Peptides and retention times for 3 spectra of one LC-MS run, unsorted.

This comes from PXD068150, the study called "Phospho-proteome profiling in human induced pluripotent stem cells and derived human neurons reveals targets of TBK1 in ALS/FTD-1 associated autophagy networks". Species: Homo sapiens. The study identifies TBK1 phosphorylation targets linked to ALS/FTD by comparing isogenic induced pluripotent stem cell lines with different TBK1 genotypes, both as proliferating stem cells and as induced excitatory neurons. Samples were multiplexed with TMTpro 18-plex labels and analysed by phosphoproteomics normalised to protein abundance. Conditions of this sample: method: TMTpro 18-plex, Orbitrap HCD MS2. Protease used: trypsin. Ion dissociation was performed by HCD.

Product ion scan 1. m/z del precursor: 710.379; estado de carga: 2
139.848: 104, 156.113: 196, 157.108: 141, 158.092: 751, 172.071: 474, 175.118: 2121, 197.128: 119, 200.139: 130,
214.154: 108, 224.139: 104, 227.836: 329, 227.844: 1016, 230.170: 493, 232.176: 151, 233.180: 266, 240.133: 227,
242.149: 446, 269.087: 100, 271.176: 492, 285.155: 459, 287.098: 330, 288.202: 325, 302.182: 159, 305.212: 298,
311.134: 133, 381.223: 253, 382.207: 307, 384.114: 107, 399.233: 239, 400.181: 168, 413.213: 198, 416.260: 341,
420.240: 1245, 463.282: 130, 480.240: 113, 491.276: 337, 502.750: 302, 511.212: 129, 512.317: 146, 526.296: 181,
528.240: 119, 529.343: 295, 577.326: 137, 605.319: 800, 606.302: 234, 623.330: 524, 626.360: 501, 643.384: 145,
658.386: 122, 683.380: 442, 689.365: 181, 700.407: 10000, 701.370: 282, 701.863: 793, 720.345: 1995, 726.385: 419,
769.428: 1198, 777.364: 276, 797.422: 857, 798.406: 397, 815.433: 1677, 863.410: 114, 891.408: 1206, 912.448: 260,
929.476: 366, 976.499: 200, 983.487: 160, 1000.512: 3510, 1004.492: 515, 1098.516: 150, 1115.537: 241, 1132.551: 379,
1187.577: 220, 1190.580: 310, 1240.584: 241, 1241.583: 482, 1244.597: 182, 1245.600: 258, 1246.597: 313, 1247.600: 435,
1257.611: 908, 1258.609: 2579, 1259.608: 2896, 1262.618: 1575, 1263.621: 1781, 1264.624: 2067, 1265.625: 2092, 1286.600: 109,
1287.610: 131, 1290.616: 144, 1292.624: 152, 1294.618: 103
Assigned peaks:
m/z 157.108: y1-H2O+
m/z 158.092: y1-NH3+
m/z 172.071: int. GN
m/z 175.118: y1+
m/z 214.154: int. LQ-CO
m/z 242.149: int. LQ
m/z 271.176: y2-NH3+
m/z 285.155: int. GNL
m/z 287.098: int. NN[Deamidated]G
m/z 288.202: y2+
m/z 305.212: cleaved tag
m/z 399.233: y3-NH3+
m/z 400.181: int. N[Deamidated]GNL
m/z 413.213: int. GNLQ
m/z 416.260: y3+
m/z 420.240: b1+
m/z 463.282: a2+
m/z 491.276: b2+
m/z 512.317: y4-NH3+
m/z 529.343: y4+
m/z 577.326: a3+
m/z 605.319: b3+
m/z 626.360: y5-NH3+
m/z 643.384: y5+
m/z 683.380: y6-NH3+
m/z 700.407: y6+
m/z 701.370: prec-H2O++
m/z 701.863: prec-NH3++
m/z 720.345: b4+
m/z 777.364: b5+
m/z 798.406: y7-NH3+
m/z 815.433: y7+
m/z 863.410: a6+
m/z 891.408: b6+
m/z 912.448: y8-NH3+
m/z 929.476: y8+
m/z 976.499: a7+
m/z 983.487: y9-NH3+
m/z 1000.512: y9+
m/z 1004.492: b7+
m/z 1132.551: b8+
Proposed sequence: [TMTpro]-DANN[Deamidated]GNLQLR (confident)
tR = 105.2 min

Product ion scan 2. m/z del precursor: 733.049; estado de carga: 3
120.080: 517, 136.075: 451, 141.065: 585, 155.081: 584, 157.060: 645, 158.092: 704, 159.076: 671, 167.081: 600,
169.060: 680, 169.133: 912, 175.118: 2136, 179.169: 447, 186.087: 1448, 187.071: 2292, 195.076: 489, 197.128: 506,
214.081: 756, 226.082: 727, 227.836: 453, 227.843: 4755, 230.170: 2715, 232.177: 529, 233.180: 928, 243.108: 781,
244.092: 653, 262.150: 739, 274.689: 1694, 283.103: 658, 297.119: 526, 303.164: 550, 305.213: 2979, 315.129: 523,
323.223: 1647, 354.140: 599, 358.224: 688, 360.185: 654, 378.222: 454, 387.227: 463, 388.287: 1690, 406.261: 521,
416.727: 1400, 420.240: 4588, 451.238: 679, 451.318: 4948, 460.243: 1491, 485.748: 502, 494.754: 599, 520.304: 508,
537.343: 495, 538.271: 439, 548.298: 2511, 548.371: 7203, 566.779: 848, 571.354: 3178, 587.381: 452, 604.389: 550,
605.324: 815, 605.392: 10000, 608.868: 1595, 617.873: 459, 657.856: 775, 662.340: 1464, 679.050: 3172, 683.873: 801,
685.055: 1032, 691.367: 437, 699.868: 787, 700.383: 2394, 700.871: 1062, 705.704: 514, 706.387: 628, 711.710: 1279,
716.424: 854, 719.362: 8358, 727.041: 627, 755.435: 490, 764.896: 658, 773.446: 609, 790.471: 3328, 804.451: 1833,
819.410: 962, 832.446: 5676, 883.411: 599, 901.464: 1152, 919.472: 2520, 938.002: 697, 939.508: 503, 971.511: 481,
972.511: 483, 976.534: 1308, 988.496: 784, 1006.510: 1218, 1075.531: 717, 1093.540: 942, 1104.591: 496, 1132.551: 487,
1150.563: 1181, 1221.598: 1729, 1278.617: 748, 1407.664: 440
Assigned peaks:
m/z 155.081: int. GP
m/z 158.092: int. QG-CO
m/z 159.076: int. GE-CO
m/z 169.060: int. GE-H2O
m/z 186.087: int. QG
m/z 187.071: int. GE
m/z 226.082: int. GEG-H2O
m/z 243.108: int. QGG
m/z 244.092: int. GEG
m/z 274.689: y2++
m/z 297.119: int. EGQ-H2O
m/z 305.213: cleaved tag
m/z 315.129: int. EGQ
m/z 387.227: y5-NH3++
m/z 420.240: b1+
m/z 451.318: y1+
m/z 520.304: a2+
m/z 548.298: b2+
m/z 548.371: y2+
m/z 587.381: y3-H2O+
m/z 605.324: b3+
m/z 605.392: y3+
m/z 662.340: b4+
m/z 691.367: a5+
m/z 716.424: y4-NH3+
m/z 719.362: b5+
m/z 727.041: prec-H2O+++
m/z 773.446: y5-NH3+
m/z 790.471: y5+
m/z 804.451: a6+
m/z 832.446: b6+
m/z 901.464: b7-H2O+
m/z 919.472: b7+
m/z 976.534: y7+
m/z 988.496: b8-H2O+
m/z 1006.510: b8+
m/z 1075.531: b9-H2O+
m/z 1093.540: b9+
m/z 1104.591: y9+
m/z 1132.551: b10-H2O+
m/z 1150.563: b10+
m/z 1221.598: b11+
m/z 1278.617: b12+
m/z 1407.664: b13+
Proposed sequence: [TMTpro]-N[Deamidated]QGGGLSSSGAGEGQGPK[TMTpro] (confident)
tR = 105.2 min

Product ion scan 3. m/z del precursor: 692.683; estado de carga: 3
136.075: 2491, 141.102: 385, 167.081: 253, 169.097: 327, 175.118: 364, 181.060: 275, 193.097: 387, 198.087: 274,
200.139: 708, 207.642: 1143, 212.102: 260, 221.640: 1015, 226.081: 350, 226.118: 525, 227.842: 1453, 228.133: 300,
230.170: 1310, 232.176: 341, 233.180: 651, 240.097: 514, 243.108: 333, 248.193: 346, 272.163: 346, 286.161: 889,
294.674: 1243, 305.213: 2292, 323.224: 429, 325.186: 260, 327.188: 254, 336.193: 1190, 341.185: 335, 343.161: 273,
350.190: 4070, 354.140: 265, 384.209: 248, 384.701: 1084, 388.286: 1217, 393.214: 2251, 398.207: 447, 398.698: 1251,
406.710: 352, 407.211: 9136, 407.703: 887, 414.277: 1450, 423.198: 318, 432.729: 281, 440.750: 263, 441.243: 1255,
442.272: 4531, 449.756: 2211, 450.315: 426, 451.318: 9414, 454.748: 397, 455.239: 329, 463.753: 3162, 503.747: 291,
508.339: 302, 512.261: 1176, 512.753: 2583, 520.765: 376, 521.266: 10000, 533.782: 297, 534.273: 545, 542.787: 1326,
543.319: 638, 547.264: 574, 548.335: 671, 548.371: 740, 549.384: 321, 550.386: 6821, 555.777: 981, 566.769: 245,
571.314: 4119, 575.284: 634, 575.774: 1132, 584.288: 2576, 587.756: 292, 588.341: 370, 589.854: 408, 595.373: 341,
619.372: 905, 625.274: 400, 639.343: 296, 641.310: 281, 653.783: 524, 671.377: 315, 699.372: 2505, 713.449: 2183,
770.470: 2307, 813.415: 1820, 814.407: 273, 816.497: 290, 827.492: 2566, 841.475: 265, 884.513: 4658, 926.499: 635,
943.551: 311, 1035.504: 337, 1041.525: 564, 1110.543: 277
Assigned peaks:
m/z 136.075: imm Y
m/z 200.139: int. NI-CO
m/z 221.640: b1++
m/z 228.133: int. NI
m/z 243.108: int. QN
m/z 286.161: b2++
m/z 305.213: cleaved tag
m/z 341.185: b3-H2O++
m/z 343.161: int. NID
m/z 350.190: b3++
m/z 398.207: b4-H2O++
m/z 398.698: b4-NH3++
m/z 407.211: b4++
m/z 414.277: a1+
m/z 442.272: b1+
m/z 451.318: y1+
m/z 454.748: b5-H2O++
m/z 455.239: b5-NH3++
m/z 463.753: b5++
m/z 512.261: b6-H2O++
m/z 512.753: b6-NH3++
m/z 521.266: b6++
m/z 543.319: a2+
m/z 550.386: y2+
m/z 566.769: y8-H2O++
m/z 571.314: b2+
m/z 575.774: y8++
m/z 587.756: b7-H2O++
m/z 625.274: b8++
m/z 653.783: b9++
m/z 671.377: a3+
m/z 699.372: b3+
m/z 713.449: y3+
m/z 770.470: y4+
m/z 813.415: b4+
m/z 827.492: y5+
m/z 884.513: y6+
m/z 926.499: b5+
m/z 1035.504: y7+
m/z 1041.525: b6+
Proposed sequence: [TMTpro]-HEQNIDC[Trioxidation]GGGYVK[TMTpro] (fairly confident)
tR = 112.3 min